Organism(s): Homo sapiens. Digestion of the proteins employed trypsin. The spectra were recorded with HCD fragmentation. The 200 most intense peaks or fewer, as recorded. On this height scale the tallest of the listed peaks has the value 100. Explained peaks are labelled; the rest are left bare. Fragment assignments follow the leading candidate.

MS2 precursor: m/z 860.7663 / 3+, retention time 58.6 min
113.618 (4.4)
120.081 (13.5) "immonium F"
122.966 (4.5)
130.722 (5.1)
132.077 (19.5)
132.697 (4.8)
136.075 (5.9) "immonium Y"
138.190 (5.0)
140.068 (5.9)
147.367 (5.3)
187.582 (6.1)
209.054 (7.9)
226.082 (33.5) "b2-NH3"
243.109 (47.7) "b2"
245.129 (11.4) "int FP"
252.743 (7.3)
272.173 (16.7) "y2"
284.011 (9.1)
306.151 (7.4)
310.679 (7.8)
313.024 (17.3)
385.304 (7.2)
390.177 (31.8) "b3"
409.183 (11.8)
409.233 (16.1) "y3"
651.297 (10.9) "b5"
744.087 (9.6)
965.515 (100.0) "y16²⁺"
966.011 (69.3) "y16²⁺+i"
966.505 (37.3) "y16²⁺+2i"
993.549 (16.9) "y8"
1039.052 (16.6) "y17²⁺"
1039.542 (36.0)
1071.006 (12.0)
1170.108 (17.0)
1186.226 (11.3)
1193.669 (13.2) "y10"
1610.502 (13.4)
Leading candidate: NQFNFPFVETYTVEEVKVHPR, highly likely
Backbone bonds with an ion: 8 of 20; Organism: Homo sapiens; Precursor neutral mass: 2579.277 Da; Stretches of unproven order: N1-Q2, P6-Y11, T12-V13, E14-V18, P20-R21